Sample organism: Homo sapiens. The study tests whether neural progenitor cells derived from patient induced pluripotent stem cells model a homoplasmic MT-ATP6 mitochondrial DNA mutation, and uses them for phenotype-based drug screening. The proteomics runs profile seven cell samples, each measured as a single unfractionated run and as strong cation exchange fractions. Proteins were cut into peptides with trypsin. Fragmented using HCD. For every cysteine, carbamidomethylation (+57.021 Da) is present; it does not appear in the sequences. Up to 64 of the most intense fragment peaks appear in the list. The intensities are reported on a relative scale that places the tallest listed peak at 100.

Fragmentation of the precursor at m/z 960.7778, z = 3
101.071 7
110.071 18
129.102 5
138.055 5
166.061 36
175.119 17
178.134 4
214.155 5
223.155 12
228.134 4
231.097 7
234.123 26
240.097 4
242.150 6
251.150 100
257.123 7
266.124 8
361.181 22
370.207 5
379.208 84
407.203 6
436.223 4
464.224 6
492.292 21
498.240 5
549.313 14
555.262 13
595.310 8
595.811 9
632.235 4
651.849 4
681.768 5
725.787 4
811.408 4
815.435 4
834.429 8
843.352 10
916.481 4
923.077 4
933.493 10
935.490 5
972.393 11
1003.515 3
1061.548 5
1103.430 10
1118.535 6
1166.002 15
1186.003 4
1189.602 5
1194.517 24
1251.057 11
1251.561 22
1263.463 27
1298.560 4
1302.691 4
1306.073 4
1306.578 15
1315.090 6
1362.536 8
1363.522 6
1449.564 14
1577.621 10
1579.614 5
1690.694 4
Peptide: IHQIGPGMVQQIQSVCMECQGHGER with an M+1 precursor (confidence 0.90)
PTMs: only the fixed ones | Elemental formula: C117H191N39O38S4 | Share of listed intensity explained: 80% | Bond coverage: 19 of 24 | Protein's organism: Homo sapiens
Peaks accounted for: 251.15 (b2), 379.21 (b3), 1263.46 (y10), 1194.52 (y21^2), 361.18 (y3), 1251.56 (b22-NH3^2), 492.29 (b4), 110.07 (Imm-H), 175.12 (y1), 1166.00 (y20^2), 1306.58 (y23-NH3^2), 549.31 (b5), 1449.56 (y12), 555.26 (y5), 223.16 (a2), 1251.06 (y22^2), 972.39 (y8), 843.35 (y7), 1103.43 (y9), 1577.62 (y13), 933.49 (b9), 595.81 (b11^2 M+1), 1362.54 (y11), 595.31 (b11^2), 834.43 (b8), 266.12 (HQ internal), 101.07 (Imm-Q), 257.12 (QQ internal), 1315.09 (y23^2), 242.15 (QI internal), 498.24 (y4), 214.16 (QI-CO internal), 1189.60 (b11), 370.21 (QQI internal), 681.77 (y11^2), 1061.55 (b10), 1306.07 (y23-H2O^2), 1690.69 (y14), 1186.00 (y21-NH3^2), 632.24 (y10^2), 651.85 (b12^2), 228.13 (VQ internal), 1302.69 (b12)